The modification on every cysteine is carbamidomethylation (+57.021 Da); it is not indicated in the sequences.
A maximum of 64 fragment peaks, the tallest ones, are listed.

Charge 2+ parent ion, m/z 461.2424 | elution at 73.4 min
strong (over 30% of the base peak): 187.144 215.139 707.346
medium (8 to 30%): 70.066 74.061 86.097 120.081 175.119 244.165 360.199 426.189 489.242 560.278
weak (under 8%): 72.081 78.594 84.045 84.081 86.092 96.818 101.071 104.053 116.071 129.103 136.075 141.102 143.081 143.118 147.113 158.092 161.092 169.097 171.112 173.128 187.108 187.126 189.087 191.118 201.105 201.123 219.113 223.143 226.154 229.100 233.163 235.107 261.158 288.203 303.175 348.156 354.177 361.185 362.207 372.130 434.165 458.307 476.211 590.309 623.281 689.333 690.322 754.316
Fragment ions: 187.144 a(2), 707.346 y(7), 215.139 b(2), 560.278 y(6), 120.081 immonium F, 86.097 immonium L/I, 489.242 y(5), 360.199 y(4), 175.119 y(1), 74.061 a(1), 191.118 int. FA-28, 219.113 int. FA, 84.045 immonium E-18, 348.156 int. FAE, 261.158 int. LF, 362.207 b(3), 354.177 y(7)^2, 233.163 int. LF-28, 303.175 y(3), 690.322 y(7)-17, 689.333 y(7)-18, 158.092 y(1)-17
Top hit: TLFAEGGAR - 0.99
Error: -1.4 ppm; Bond coverage: 6 of 8; Order not shown by the fragments: T1-L2, G7-A8

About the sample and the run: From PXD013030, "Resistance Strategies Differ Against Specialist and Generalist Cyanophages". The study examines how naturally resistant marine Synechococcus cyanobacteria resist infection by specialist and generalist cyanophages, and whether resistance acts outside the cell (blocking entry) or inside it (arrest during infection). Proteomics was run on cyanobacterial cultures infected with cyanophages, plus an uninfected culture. Recorded for this sample: organism: Synechococcus; treatment: cyanophage infection. The protease here was trypsin. Mass spectrometer: Q Exactive. Fragmentation method: HCD.